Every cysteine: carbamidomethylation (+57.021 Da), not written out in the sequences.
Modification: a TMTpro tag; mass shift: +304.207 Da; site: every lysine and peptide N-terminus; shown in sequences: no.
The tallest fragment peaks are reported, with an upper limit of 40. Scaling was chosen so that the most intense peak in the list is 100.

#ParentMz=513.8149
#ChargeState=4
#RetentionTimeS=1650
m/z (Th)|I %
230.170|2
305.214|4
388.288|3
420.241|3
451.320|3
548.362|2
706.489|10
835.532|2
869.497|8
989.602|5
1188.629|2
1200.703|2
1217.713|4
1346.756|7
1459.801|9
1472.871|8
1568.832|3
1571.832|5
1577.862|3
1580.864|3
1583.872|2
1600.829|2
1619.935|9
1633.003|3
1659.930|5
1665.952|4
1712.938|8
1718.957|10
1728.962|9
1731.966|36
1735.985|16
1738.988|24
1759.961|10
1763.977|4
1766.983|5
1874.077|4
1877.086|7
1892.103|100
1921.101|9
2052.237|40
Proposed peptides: {"DKHVEEVRK": 0.90}
PTMs: only the fixed ones; Molecular formula: C72[13C]21H157N19[15N]6O25; Theoretical neutral mass: 2051.2309 Da; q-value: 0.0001; Measured neutral mass: 2051.230 Da
Assignments: 2052.24 = prec, 706.49 = y3, 1346.76 = b6, 989.60 = b3, 1217.71 = b5, 305.21 = cleaved tag, 1633.00 = y8, 420.24 = b1, 451.32 = y1, 835.53 = y4, 1200.70 = y7

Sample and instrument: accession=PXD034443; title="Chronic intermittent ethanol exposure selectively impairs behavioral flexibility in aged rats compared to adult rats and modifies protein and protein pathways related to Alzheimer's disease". The sample originates from Rattus norvegicus. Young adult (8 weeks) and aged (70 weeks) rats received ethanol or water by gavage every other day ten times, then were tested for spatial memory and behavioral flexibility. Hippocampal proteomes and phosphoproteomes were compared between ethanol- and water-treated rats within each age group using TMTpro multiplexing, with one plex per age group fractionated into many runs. Experimental condition: material: hippocampus; time: aged (70 weeks old at start); tmt mix: ethanol gavage and water gavage rats; fraction: 3. Peptides were generated by digestion with trypsin. The data come from Q Exactive HF.